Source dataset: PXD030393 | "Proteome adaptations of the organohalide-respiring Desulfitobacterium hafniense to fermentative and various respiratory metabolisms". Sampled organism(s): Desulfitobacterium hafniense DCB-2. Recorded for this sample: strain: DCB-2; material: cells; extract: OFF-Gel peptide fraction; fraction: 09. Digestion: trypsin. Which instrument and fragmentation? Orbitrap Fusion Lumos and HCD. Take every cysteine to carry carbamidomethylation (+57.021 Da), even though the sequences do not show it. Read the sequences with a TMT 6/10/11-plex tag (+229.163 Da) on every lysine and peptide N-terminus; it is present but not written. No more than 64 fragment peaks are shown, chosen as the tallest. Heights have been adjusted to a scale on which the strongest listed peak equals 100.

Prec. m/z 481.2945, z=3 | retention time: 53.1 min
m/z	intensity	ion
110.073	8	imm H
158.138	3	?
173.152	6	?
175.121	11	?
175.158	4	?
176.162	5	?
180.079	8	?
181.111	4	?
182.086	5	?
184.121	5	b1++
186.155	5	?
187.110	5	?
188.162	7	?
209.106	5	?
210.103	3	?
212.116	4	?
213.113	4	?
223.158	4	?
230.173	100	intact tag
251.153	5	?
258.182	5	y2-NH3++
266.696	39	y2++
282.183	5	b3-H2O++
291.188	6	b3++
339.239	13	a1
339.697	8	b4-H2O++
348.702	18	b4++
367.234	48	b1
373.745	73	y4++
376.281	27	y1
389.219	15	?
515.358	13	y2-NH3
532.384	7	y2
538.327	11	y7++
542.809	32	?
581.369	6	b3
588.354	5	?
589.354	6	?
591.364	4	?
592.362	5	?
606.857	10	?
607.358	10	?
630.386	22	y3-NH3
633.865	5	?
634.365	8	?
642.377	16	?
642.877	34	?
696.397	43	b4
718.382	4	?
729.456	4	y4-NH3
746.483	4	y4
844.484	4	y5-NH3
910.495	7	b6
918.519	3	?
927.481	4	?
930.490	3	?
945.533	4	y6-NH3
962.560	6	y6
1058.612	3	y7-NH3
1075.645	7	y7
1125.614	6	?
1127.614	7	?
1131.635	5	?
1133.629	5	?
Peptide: HLTDVDRK 99%
Elemental formula: C57[13C]8H110N16[15N]2O18; Precursor error: +11.2 ppm; Protein match: Redox-sensing transcriptional repressor Rex (rex, B8FVF9); Protein positions: 20-27; Species: Desulfitobacterium hafniense; Observed mass: 1440.862 Da